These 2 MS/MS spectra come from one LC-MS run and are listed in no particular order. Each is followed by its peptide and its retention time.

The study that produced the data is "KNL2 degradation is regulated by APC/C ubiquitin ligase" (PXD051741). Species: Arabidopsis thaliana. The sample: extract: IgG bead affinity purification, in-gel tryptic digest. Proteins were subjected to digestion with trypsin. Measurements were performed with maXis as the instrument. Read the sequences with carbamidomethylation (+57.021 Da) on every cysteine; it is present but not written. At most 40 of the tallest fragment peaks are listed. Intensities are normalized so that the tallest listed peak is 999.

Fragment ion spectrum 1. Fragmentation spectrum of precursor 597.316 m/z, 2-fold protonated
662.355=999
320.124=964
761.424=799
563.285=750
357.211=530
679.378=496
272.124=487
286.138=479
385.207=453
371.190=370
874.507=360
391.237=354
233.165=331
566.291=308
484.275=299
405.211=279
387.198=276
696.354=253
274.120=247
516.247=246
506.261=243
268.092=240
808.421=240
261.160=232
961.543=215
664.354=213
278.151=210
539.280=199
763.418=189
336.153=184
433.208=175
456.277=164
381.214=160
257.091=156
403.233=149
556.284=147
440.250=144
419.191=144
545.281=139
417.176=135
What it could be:
#1 GDFIVVGDLMK 0.99
Assignments: 278.151 y2 | 391.237 y3 | 506.261 y4 | 563.285 y5 | 662.355 y6 | 761.424 y7 | 381.214 y7++ | 874.507 y8 | 320.124 b3 | 433.208 b4 | 405.211 a4 | 272.124 VGD internal | 286.138 GDL internal | 371.190 VVGD internal | 385.207 VGDL internal
Recorded at 57.6 min

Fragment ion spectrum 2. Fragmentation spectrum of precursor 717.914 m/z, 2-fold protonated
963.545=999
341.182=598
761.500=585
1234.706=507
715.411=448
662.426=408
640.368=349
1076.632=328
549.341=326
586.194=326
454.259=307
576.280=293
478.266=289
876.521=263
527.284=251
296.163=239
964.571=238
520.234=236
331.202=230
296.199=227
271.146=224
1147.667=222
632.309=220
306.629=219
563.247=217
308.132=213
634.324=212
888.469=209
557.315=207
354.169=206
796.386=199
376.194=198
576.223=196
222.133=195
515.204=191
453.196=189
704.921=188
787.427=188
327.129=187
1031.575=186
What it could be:
#1 SLSALSDVIFALAK 0.99
Assignments: 549.341 y5 | 662.426 y6 | 761.500 y7 | 876.521 y8 | 963.545 y9 | 1076.632 y10 | 1147.667 y11 | 1234.706 y12 | 341.182 b4-H2O | 454.259 b5-H2O
Recorded at 73.6 min